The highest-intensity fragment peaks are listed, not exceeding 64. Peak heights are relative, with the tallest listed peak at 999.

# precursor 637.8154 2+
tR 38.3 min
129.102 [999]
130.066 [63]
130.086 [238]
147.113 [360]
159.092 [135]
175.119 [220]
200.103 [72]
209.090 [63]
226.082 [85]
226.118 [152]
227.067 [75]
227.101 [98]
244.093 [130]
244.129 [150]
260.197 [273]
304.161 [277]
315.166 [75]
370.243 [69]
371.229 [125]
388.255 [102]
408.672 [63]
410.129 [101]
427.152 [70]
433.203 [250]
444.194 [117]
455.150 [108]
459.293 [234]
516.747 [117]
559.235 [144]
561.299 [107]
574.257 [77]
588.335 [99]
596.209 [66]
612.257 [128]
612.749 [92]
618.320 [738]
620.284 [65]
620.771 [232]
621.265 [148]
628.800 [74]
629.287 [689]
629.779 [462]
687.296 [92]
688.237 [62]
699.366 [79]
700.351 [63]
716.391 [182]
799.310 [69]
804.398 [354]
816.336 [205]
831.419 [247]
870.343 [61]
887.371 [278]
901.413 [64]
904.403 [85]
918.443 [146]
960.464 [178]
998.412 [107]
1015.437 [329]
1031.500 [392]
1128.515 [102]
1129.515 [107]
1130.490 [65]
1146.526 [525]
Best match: KDAEDQEAQLK [firm]
Modified residues: none
Molecular formula: C52H87N15O22
Share of listed intensity explained: 54%
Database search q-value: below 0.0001
Source protein: Nuclear migration protein nudC (Nudc, O35685)
Location: 123-133
Measured neutral mass: 1273.616 Da
Stretches of unproven order: none
Identified fragments:
129.102: y1-H2O
130.086: y1-NH3
147.113: y1
200.103: internal AQ
226.118: b2-H2O
227.101: b2-NH3
244.129: b2
260.197: y2
315.166: b3
370.243: y3-H2O
371.229: y3-NH3
388.255: y3
408.672: b7++
444.194: b8++
459.293: y4
559.235: b5
588.335: y5
687.296: b6
699.366: y6-NH3
716.391: y6
799.310: b7-NH3
816.336: b7
831.419: y7
870.343: b8-NH3
887.371: b8
960.464: y8
998.412: b9-NH3
1015.437: b9
1031.500: y9
1128.515: b10
1129.515: b10 M+1
1146.526: y10
Probable co-eluting peptide: QDNNWGKEER [z=2] - y1 175.119, b2 244.093, y2 304.161, y3 433.203, y4 561.299, y5 618.320, y6 804.398, y7 918.443

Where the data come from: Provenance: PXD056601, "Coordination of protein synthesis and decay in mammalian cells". The biological source of the sample is Mus musculus. Proteins were subjected to digestion with trypsin. Recorded with HCD fragmentation (instrument: Orbitrap Exploris 480).